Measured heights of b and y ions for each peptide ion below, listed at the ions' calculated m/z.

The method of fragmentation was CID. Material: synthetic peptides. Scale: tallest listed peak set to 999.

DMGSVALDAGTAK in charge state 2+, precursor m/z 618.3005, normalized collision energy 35
mz:746.404 int:999 id:y8
mz:675.367 int:500 id:y7
mz:562.283 int:400 id:y6
mz:845.473 int:360 id:y9
mz:989.526 int:320 id:y11
mz:561.234 int:310 id:b6
mz:490.197 int:220 id:b5
mz:674.318 int:170 id:b7
mz:391.128 int:140 id:b4
mz:447.256 int:120 id:y5
mz:247.075 int:110 id:b2
mz:376.219 int:80 id:y4
mz:789.345 int:80 id:b8
mz:304.096 int:60 id:b3
mz:319.198 int:60 id:y3
mz:495.267 int:60 id:y11++
mz:860.382 int:60 id:b9
mz:932.505 int:60 id:y10
mz:917.403 int:50 id:b10
mz:1018.451 int:30 id:b11
mz:1089.488 int:30 id:b12
mz:218.150 int:20 id:y2
mz:373.706 int:20 id:y8++
mz:338.187 int:10 id:y7++
mz:423.240 int:10 id:y9++

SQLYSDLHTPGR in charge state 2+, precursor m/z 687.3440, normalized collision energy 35
mz:1045.495 int:999 id:b9
mz:329.182 int:589 id:b3
mz:882.443 int:450 id:y8
mz:579.799 int:420 id:y10++
mz:430.241 int:390 id:y4
mz:944.447 int:370 id:b8
mz:567.300 int:270 id:y5
mz:680.384 int:230 id:y6
mz:1158.590 int:210 id:y10
mz:795.411 int:150 id:y7
mz:523.251 int:130 id:b9++
mz:216.098 int:120 id:b2
mz:807.388 int:80 id:b7
mz:492.245 int:60 id:b4
mz:441.725 int:40 id:y8++
mz:571.777 int:40 id:b10++
mz:643.828 int:30 id:y11++
mz:694.304 int:30 id:b6
mz:232.140 int:20 id:y2
mz:1199.569 int:20 id:b11
mz:398.209 int:10 id:y7++
mz:1142.548 int:10 id:b10

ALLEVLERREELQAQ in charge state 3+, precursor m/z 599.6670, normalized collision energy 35
mz:790.444 int:999 id:b13++
mz:825.962 int:529 id:b14++
mz:726.414 int:170 id:b12++
mz:806.936 int:170 id:y13++
mz:669.872 int:80 id:b11++
mz:218.114 int:50 id:y2
mz:750.394 int:50 id:y12++
mz:588.299 int:40 id:y5
mz:685.873 int:20 id:y11++
mz:346.172 int:10 id:y3
mz:636.339 int:10 id:y10++

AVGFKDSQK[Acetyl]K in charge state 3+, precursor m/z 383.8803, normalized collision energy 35
mz:490.264 int:999 id:y8++
mz:171.113 int:120 id:b2
mz:539.798 int:30 id:y9++
mz:461.753 int:20 id:y7++